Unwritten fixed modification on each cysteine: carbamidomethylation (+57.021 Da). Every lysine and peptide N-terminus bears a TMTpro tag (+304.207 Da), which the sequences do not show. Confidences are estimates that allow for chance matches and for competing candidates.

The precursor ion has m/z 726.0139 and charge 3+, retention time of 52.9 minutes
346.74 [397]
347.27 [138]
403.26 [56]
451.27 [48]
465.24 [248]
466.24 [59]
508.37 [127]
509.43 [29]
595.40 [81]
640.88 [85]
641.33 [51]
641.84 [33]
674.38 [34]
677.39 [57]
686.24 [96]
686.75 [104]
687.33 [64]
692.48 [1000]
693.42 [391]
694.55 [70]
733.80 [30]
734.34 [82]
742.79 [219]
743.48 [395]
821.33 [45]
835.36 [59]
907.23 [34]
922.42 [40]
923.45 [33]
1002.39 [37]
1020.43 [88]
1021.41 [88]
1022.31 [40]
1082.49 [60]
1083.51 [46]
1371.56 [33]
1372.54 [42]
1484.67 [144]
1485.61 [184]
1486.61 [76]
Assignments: 451.27 = y1 +K | 508.37 = y2 +G | 595.40 = y3 +S | 692.48 = y4 +P | 346.74 = y4²⁺ | 403.26 = y5²⁺ +L | 465.24 = b1 +C | 677.39 = b3 +PD | 734.34 = b4 +G | 821.33 = b5 +S | 922.42 = b6 +T | 1082.49 = b7 +C | 1371.56 = b9 +CE | 686.75 = b9²⁺ | 1484.67 = b10 +L | 742.79 = b10²⁺ | 674.38 = y4-H2O | 733.80 = b10-H2O²⁺ | 466.24 = b1 M+1 | 509.43 = y2 M+1 | 693.42 = y4 M+1 | 1083.51 = b7 M+1
Best candidate: CPDGSTCCELPSGK (near certain)
Error: -2.6 ppm; Bonds covered: 11 of 13; Protein match: Progranulin (GRN, P28799); Residues: 215-228; Stretches of unproven order: P2-D3, C8-E9

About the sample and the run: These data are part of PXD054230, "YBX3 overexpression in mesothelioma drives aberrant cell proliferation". Sample: Homo sapiens. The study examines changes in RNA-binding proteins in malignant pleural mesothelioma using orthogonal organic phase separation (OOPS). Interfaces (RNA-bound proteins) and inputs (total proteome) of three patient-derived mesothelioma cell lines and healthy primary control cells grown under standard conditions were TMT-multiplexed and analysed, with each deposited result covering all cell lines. The sample: material: cultured cells; mixed conditions: mesothelioma patient-derived cell lines 7T, 8T, 13T and healthy primary control cells. The peptides result from digestion with trypsin. Acquisition: CID on Orbitrap Fusion Lumos. Fragment tolerance: 0.5 m/z.